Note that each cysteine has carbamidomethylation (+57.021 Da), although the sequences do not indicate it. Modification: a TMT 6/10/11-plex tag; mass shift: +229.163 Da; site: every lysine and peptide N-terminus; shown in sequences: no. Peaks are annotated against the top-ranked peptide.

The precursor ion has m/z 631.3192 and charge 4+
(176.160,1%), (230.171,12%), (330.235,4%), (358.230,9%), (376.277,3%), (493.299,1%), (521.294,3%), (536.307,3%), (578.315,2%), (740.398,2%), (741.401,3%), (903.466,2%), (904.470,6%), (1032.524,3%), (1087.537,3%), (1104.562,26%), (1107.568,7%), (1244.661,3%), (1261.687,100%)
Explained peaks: {"230.171": "tag ion"}
Top candidate: EANFTVSSMHGDMPQKER [60%]
Precursor neutral mass: 2521.248 Da

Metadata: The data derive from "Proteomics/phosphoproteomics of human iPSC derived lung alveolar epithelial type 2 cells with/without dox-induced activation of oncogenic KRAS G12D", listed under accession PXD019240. Biological source: Homo sapiens. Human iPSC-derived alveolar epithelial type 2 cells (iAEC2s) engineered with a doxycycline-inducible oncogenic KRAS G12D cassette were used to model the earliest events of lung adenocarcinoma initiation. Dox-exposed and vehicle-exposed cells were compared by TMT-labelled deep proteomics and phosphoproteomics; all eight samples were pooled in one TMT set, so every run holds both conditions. Sample conditions: strain: iPSC line with NKX2-1 GFP and SFTPC tdTomato reporters; material: iPSC-derived alveolar epithelial type 2 cells; genotype: doxycycline-inducible KRAS G12D in AAVS1; extract: whole proteome; tmt mix: doxycycline vs vehicle. The protease used was trypsin. Measurements were performed with Q Exactive HF-X as the instrument. Multiply charged fragments may be listed at their singly charged m/z, since the data were charge-deconvoluted.